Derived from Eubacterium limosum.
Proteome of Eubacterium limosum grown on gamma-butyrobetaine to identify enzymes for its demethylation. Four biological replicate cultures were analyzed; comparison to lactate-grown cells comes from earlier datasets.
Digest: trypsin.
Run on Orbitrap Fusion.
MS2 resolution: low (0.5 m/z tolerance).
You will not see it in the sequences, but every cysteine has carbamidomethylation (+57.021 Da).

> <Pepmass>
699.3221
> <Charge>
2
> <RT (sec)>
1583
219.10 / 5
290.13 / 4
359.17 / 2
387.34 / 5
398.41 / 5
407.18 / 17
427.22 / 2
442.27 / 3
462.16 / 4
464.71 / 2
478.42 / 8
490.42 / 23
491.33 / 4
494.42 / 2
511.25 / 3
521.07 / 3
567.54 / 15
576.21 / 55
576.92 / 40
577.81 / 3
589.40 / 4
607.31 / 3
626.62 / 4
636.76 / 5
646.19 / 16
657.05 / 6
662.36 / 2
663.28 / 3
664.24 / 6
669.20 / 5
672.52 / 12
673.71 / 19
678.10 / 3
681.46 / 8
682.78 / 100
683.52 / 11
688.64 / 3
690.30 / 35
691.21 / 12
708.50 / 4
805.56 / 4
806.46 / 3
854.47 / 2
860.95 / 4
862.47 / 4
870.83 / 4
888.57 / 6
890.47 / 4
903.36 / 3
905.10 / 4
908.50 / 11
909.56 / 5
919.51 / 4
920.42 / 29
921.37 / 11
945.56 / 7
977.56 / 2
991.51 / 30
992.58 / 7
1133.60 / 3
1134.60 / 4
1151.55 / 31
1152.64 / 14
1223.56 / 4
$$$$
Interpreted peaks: y2 +DR = 290.13, y4 +SL = 490.42, y5 +V = 589.40, y7 +DT = 805.56, y8 +N(deam) = 920.42, y9 +A = 991.51, y10 +C = 1151.55, b3 +FVC = 407.18, b4 +A = 478.42, b6 +N(deam)D = 708.50, b8 +TV = 908.50, b11 +SLD = 1223.56, y6-18 = 672.52, y8-17 = 903.36, y10-18 = 1133.60, y10-17 = 1134.60, y10-18(2+) = 567.54, b8-18 = 890.47, b9-18 = 977.56, a2 = 219.10, b5-17 or y10(2+) = 576.21, y4 M+1 = 491.33, b8 M+1 = 909.56, y8 M+1 = 921.37, y9 M+1 = 992.58, y10 M+1 = 1152.64
Possible peptides:
* FVCAN(deam)DTVSLDR, probability 90%
Modified residues: deamidation on N5 | Matched intensity: 47% | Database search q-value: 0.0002 | Species: Eubacterium limosum | Residues whose order the peaks leave open: F1-V2, S9-L10